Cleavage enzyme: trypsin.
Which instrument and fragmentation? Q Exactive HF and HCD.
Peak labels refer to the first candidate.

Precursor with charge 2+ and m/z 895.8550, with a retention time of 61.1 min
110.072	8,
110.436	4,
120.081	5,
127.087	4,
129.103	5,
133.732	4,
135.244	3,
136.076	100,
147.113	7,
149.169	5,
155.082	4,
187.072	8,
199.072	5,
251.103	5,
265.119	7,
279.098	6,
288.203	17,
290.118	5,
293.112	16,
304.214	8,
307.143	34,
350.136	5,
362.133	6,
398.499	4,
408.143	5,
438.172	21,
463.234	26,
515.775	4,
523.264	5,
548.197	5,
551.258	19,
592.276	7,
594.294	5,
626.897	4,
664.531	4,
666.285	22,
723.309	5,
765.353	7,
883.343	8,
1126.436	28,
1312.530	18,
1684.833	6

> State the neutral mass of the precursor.
Subtract 1.00728 from the m/z and multiply the result by 2: 1789.695 Da.

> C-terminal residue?
Lysine, i.e. K.

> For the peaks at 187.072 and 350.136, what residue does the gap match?
The difference is 163.064, which corresponds to tyrosine (Y), residue mass 163.063.

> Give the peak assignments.
imm(Y) 136.076; y2 307.143; y9 1126.436; y4 463.234; y11 1312.530; internal YE 293.112; b2 187.072; y7 883.343; y5 592.276; y1 147.113; internal YE-CO 265.119; internal DY 279.098; y2-NH3 290.118; b5-H2O 548.197; internal DY-CO 251.103; y6 723.309; internal DYE 408.143; b3 350.136; y1-H2O 129.103

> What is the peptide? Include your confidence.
{"ADYESVNEC(+57.02)MEGVC(+57.02)K": "99%"}

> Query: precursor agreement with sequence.
Calc. m/z 895.8551, error -0.2 ppm.